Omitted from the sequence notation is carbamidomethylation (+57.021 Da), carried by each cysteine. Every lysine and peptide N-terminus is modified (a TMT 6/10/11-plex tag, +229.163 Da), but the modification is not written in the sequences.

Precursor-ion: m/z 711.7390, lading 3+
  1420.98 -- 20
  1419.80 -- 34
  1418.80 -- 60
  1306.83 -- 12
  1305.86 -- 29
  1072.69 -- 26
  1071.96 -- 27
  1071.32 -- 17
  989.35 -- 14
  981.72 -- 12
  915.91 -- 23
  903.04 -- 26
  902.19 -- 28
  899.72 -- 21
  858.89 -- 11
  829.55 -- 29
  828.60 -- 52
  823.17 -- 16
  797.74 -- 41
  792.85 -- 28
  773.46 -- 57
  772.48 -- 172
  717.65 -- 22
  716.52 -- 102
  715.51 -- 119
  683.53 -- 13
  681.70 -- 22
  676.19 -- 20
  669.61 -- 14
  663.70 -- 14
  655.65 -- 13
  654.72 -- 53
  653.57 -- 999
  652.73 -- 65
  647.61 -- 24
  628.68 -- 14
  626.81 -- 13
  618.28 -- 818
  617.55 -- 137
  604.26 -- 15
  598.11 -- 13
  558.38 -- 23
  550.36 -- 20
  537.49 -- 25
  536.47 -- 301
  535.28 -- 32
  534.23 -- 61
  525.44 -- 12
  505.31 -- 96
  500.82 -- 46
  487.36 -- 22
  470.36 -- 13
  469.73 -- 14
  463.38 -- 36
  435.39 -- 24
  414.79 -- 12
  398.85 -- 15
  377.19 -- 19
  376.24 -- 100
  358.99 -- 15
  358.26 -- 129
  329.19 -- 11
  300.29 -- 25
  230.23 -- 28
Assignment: VTGADVPMAYAIPLEK
How sure: 99%
Formula: C92[13C]8H163N19[15N]2O27S | Backbone bonds with an ion: 9 of 15 | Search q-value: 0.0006 | Source protein: Pyruvate dehydrogenase E1 component subunit beta (PCAL00307_LOCUS6309, A0A7S4E516) | Residues whose order the peaks leave open: V1-A4, D5-V6, P7-M8, P13-L14
Peak labels: {"y1": 376.24, "y2": 505.31, "y4": 715.51, "y5": 828.60, "y6": 899.72, "y10²⁺": 681.70, "b4": 558.38, "b6": 772.48, "b8²⁺": 500.82, "b9²⁺": 536.47, "b10²⁺": 617.55, "b11²⁺": 653.57, "b12": 1418.80, "y1-H2O or y4²⁺": 358.26, "y1 iso1": 377.19, "b6 iso1": 773.46, "y5 iso1": 829.55, "b12 iso1": 1419.80}

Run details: The sample under study is from Pelagomonas calceolata. Experimental condition: strain: CCMP1756; material: cells; medium: Aquil synthetic seawater; mixed conditions: iron replete, deplete and resupply at high and low light, day and night, plus pooled reference; fraction: 4. Enzymatic digestion was performed using trypsin. The peptide ions were fragmented by CID; the mass spectrometer was LTQ Orbitrap Velos. Low-resolution MS/MS; allow 0.5 m/z on fragment masses.